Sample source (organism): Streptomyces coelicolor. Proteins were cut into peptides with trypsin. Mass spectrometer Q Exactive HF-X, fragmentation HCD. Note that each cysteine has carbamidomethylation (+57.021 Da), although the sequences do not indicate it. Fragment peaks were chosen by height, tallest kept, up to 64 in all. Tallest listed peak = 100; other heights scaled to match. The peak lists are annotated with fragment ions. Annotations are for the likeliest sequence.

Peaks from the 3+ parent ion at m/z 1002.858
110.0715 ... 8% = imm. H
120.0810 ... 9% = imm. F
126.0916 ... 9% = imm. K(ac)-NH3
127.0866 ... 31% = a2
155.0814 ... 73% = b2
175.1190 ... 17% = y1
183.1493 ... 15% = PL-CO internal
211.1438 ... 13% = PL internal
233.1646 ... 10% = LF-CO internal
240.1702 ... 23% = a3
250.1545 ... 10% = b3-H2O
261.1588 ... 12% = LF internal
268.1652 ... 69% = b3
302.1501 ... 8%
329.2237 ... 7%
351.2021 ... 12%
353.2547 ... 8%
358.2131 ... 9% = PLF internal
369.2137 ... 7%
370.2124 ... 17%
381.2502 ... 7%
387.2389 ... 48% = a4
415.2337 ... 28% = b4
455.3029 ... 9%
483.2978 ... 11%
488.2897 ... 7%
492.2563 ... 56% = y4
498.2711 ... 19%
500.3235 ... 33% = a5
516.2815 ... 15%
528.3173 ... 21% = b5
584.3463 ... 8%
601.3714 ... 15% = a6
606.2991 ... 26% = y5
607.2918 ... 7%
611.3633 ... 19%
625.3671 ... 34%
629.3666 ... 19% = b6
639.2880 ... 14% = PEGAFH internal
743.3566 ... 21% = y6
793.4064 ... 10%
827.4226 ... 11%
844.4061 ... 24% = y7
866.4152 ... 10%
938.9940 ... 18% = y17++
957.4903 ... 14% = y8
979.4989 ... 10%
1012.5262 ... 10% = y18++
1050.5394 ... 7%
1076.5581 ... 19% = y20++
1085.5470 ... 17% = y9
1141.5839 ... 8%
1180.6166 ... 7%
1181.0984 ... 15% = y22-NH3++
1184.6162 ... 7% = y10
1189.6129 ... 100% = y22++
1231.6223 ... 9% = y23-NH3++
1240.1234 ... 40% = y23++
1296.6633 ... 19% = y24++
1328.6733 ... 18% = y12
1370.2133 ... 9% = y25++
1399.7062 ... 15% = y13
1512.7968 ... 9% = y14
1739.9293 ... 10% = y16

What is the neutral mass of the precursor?
Subtract 1.00728 from the m/z and multiply the result by 3: 3005.552 Da.

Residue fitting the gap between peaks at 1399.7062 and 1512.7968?
With a residue mass of 113.0841, leucine or isoleucine (L/I) matches the gap of 113.0906.

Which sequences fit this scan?
GPLFLTPEGAFHGK(ac)LAGSVQLTHNPGYR [near certain, 99%]

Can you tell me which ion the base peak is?
The peak at m/z 1189.6129 belongs to y22++, i.e. the last 22 residues (PEGAFHGKLAGSVQLTHNPGYR), charge 2+.

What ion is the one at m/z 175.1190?
The ion y1 gives the peak at m/z 175.1190; it corresponds to the last residue (R), charge 1+.